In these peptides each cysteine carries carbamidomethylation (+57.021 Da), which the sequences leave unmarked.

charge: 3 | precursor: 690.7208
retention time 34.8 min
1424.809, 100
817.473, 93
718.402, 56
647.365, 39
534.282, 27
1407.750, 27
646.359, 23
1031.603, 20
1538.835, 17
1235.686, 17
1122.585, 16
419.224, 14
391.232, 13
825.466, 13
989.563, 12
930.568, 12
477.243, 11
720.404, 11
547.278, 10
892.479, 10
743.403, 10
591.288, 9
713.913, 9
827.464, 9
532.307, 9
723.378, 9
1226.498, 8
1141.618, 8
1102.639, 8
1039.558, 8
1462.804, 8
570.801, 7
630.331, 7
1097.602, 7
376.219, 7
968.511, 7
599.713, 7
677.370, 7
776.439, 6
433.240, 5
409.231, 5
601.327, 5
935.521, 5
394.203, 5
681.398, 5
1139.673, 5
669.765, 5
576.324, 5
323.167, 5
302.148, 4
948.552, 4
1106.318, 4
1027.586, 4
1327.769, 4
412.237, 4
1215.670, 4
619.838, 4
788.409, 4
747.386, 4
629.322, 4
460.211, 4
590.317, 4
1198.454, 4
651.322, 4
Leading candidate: FTAVINPPQATIVAIGTTQK
Estimated confidence: 99%
Also possible: none found
PTMs: none | Formula: C94H156N24O28 | Precursor mass error: -5.6 ppm | Explained intensity: 69% | Cleavages seen: 12 of 19 | Species: Periconia digitata | Precursor neutral mass: 2069.141 Da
Peaks accounted for:
1424.809, 100 = y14
817.473, 93 = y8
718.402, 56 = y7
647.365, 39 = y6
534.282, 27 = y5
1407.750, 27 = y14-NH3
646.359, 23 = b6
1031.603, 20 = y10
1538.835, 17 = y15
1235.686, 17 = b12-H2O
1122.585, 16 = b11-H2O
419.224, 14 = b4
391.232, 13 = a4
825.466, 13 = unassigned
989.563, 12 = unassigned
930.568, 12 = y9
477.243, 11 = unassigned
720.404, 11 = unassigned
547.278, 10 = unassigned
892.479, 10 = unassigned
743.403, 10 = b7
591.288, 9 = unassigned
713.913, 9 = unassigned
827.464, 9 = unassigned
532.307, 9 = b5
723.378, 9 = unassigned
1226.498, 8 = unassigned
1141.618, 8 = unassigned
1102.639, 8 = y11
1039.558, 8 = b10
1462.804, 8 = unassigned
570.801, 7 = unassigned
630.331, 7 = y6-NH3
1097.602, 7 = unassigned
376.219, 7 = y3
968.511, 7 = b9
599.713, 7 = unassigned
677.370, 7 = unassigned
776.439, 6 = unassigned
433.240, 5 = unassigned
409.231, 5 = unassigned
601.327, 5 = unassigned
935.521, 5 = unassigned
394.203, 5 = int(PPQA)
681.398, 5 = unassigned
1139.673, 5 = unassigned
669.765, 5 = unassigned
576.324, 5 = unassigned
323.167, 5 = int(PPQ)
302.148, 4 = b3-H2O
948.552, 4 = unassigned
1106.318, 4 = unassigned
1027.586, 4 = unassigned
1327.769, 4 = y13
412.237, 4 = unassigned
1215.670, 4 = unassigned
619.838, 4 = unassigned
788.409, 4 = unassigned
747.386, 4 = unassigned
629.322, 4 = b6-NH3
460.211, 4 = unassigned
590.317, 4 = unassigned
1198.454, 4 = unassigned
651.322, 4 = unassigned

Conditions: Species: Periconia digitata. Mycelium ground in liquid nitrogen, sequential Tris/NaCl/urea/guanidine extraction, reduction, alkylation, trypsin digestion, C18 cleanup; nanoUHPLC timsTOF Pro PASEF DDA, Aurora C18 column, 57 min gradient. Conditions of this sample: strain: Y3 (CNCM I-4278); material: mycelium. Digest: trypsin. The experiment used timsTOF Pro as its mass spectrometer.